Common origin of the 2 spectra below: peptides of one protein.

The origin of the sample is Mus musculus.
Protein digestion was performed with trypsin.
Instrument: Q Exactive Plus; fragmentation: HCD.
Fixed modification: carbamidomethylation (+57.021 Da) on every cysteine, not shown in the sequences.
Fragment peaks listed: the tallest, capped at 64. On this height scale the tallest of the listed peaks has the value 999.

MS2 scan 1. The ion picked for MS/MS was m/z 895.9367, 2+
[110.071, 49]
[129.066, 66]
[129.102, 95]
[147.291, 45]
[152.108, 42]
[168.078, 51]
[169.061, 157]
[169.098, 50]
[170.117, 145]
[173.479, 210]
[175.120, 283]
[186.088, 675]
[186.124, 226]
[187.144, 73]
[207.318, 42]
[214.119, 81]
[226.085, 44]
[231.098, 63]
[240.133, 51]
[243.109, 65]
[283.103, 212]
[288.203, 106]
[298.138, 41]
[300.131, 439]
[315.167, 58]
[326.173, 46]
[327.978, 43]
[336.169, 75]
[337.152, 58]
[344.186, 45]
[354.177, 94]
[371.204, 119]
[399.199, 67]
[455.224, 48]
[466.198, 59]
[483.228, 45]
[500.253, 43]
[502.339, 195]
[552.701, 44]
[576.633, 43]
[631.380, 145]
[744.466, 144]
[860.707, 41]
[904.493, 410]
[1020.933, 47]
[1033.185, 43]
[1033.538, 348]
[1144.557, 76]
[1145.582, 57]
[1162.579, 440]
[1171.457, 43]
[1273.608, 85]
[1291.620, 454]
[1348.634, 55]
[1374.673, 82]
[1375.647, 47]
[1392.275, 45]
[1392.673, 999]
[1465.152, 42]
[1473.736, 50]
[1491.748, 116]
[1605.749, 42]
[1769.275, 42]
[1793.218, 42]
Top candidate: GQNVTEEECLEK(hib)IR - probable
Fragment assignments: b2-H2O at 168.08; b2-NH3 at 169.06; y1 at 175.12; b2 at 186.09; internal NV-CO at 186.12; internal NV at 214.12; internal TE at 231.10; internal QN at 243.11; b3-NH3 at 283.10; y2 at 288.20; b3 at 300.13; internal NVT at 315.17; a4 at 371.20; b4 at 399.20; b5-NH3 at 483.23; b5 at 500.25; y3 at 502.34; y4 at 631.38; y5 at 744.47; y6 at 904.49; y7 at 1033.54; y8-H2O at 1144.56; y8 at 1162.58; y9-H2O at 1273.61; y9 at 1291.62; y10-H2O at 1374.67; y10-NH3 at 1375.65; y10 at 1392.67; y11-H2O at 1473.74; y11 at 1491.75

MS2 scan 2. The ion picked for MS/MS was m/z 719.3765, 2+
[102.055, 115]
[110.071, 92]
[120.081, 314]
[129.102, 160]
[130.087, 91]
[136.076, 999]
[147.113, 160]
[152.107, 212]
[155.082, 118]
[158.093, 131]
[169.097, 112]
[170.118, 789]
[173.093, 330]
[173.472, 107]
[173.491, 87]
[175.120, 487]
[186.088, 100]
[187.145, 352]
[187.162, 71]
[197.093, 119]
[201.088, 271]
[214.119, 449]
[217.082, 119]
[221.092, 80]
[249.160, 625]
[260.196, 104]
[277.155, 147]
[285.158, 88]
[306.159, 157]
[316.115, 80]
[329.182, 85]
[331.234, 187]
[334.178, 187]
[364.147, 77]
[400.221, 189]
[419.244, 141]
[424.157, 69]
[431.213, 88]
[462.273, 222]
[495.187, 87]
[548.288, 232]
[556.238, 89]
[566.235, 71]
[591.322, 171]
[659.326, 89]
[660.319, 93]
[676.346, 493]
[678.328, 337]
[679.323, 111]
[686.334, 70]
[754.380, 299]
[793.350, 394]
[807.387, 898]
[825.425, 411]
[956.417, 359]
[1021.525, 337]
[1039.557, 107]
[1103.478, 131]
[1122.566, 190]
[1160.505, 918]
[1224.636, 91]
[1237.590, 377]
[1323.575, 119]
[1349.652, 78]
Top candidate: VNANK(hib)AYEMALK - probable
Fragment assignments: immonium E at 102.06; y1-H2O at 129.10; y1-NH3 at 130.09; immonium Y at 136.08; y1 at 147.11; b2-NH3 at 197.09; b2 at 214.12; y2 at 260.20; b3 at 285.16; y3 at 331.23; b6-NH3++ at 334.18; internal ANK(hib) at 400.22; internal YEM at 424.16; y4 at 462.27; y5 at 591.32; y6 at 754.38; y7 at 825.43; y8-H2O at 1021.53; y8 at 1039.56; y10 at 1224.64

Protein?
Glycolipid transfer protein (Gltp, Q9JL62).

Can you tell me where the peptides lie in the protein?
VNANKAYEMALK (126-137), GQNVTEEECLEKIR (168-181).

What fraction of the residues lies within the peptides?
Coverage: 26 of 209 residues, 12%.